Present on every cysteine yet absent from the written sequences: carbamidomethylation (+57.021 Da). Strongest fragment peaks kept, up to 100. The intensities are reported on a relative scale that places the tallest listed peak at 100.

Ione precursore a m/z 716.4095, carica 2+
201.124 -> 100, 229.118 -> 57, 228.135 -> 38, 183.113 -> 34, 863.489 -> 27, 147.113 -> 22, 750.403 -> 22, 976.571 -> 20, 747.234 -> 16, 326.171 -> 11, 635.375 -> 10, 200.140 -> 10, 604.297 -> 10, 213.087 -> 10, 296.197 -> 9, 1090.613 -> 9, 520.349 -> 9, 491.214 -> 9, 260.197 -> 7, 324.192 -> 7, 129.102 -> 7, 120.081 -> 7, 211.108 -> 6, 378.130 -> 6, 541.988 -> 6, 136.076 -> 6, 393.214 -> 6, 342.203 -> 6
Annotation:
201.124	a_2
229.118	b_2
228.135	internal LN
863.489	y_7
147.113	y_1
750.403	y_6
976.571	y_8
635.375	y_5
200.140	internal LN-CO
1090.613	y_9
520.349	y_4
491.214	internal LDDF
260.197	y_2
324.192	b_3-H2O
129.102	y_1-H2O
120.081	imm F
211.108	b_2-H2O
378.130	internal DDF
342.203	b_3
Peptide: EVLNLLDDFLIK - 0.99
Elemental formula: C67H110N14O20; Precursor error: +1.7 ppm; Share of listed intensity explained: 78%; Backbone bonds with an ion: 9 of 11; Protein's organism: Macrostomum lignano; Order not fixed by the main ion series: E1-V2, F9-L10

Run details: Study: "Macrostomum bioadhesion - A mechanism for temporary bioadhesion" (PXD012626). The sample was obtained from Macrostomum lignano. The sample: strain: DV1; material: tail tissue; extract: deglycosylated. Proteins were digested with trypsin. The fragmentation method was HCD, and the measurements were made on Q Exactive.